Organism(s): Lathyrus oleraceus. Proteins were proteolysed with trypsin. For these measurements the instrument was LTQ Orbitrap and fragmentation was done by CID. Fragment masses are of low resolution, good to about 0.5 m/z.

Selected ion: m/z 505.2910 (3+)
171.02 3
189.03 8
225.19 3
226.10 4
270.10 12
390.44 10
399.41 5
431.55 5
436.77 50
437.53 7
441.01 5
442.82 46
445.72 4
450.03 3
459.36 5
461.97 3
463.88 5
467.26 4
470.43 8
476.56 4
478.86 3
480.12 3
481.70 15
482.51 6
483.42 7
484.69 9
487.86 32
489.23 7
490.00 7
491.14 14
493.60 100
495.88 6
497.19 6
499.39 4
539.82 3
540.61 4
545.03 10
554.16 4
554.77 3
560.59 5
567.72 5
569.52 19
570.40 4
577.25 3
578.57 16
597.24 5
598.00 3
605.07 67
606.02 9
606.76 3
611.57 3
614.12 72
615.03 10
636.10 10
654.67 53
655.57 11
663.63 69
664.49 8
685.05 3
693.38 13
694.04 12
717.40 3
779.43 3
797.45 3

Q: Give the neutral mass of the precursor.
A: It comes to 1512.851 Da, via (m/z − 1.00728) × 3.

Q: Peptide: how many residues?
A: The peptide is 14 residues long.

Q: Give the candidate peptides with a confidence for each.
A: STVAEKTPAEKKPK (0.99)

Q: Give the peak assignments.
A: 578.57 is y10^2+, 614.12 is y11^2+, 663.63 is y12^2+, 442.82 is y12^3+, 189.03 is b2, 717.40 is b7, 636.10 is b12^2+, 390.44 is y7-H2O^2+, 569.52 is y10-H2O^2+, 270.10 is b3-H2O

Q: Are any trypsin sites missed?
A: The count is 2, after K6 and K11.

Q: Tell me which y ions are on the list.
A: y10, y11 and y12.

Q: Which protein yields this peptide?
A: Histone H2B (KIW84_075976, A0A9D4VXY1, Pisum sativum), residues 28 to 41 (other genes whose proteins hold it: 2).

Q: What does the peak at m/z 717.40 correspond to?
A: m/z 717.40, ion b7, the first 7 residues (STVAEKT), charge 1+.